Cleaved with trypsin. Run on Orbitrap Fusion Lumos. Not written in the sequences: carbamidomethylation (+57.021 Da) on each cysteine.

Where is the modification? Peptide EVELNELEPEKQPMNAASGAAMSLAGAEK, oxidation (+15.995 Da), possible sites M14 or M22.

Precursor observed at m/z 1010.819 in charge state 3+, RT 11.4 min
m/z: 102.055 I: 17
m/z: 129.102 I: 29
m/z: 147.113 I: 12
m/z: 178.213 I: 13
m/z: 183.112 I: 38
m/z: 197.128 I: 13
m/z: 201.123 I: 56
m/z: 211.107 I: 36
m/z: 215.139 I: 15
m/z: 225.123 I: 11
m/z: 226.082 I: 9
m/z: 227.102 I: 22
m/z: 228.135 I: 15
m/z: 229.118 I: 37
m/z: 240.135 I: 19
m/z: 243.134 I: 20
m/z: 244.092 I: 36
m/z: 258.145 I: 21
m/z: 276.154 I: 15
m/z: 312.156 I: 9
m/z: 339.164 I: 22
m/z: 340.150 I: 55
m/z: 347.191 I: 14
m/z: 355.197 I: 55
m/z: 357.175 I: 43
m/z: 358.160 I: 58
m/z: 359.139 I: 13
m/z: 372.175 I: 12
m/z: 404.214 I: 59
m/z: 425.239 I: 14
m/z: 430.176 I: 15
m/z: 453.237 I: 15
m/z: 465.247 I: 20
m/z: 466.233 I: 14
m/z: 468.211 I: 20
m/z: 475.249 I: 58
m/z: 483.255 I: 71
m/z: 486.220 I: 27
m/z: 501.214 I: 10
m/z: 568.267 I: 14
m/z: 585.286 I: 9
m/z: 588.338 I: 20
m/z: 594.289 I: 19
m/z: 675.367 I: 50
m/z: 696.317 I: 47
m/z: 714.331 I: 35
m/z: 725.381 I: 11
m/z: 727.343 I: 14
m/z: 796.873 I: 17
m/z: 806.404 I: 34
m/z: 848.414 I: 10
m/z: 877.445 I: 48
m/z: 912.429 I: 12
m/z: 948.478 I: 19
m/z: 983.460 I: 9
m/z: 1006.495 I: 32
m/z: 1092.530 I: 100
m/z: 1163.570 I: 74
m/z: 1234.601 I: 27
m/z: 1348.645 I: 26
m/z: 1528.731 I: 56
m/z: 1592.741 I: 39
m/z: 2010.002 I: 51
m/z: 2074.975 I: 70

ion(s): y9 at 877.445, y12 at 1092.530 and y13 at 1163.570 | fits: M14 | does not fit: M22. The modified site is M14, giving EVELNELEPEKQPM(+15.99)NAASGAAMSLAGAEK.

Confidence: confident, 99%
Peak labels: 102.055 a1, 129.102 y1-H2O, 147.113 y1, 201.123 a2, 211.107 b2-H2O, 215.139 internal EL-CO, 225.123 internal EL-H2O, 226.082 internal NE-H2O, 227.102 internal EP, 228.135 internal LN, 229.118 b2, 243.134 internal EL, 244.092 internal NE, 258.145 y2-H2O, 276.154 y2, 339.164 internal ELN-H2O, 340.150 b3-H2O, 347.191 y3, 355.197 internal PEK, 357.175 internal ELN, 358.160 b3, 359.139 internal PM(+15.99)N, 372.175 internal ELE, 404.214 y4, 430.176 internal PM(+15.99)NA, 453.237 b4-H2O, 466.233 y10-NH3(2+), 475.249 y5, 483.255 internal PEKQ, 486.220 internal ELNE, 501.214 internal PM(+15.99)NAA, 568.267 b5-NH3, 585.286 b5, 588.338 y6, 675.367 y7, 696.317 b6-H2O, 714.331 b6, 727.343 internal PEKQPM(+15.99), 796.873 y17(2+), 806.404 y8, 877.445 y9, 948.478 y10, 1092.530 y12, 1163.570 y13, 1234.601 y14, 1348.645 y15, 1528.731 y17-CH4SO, 1592.741 y17, 2074.975 y21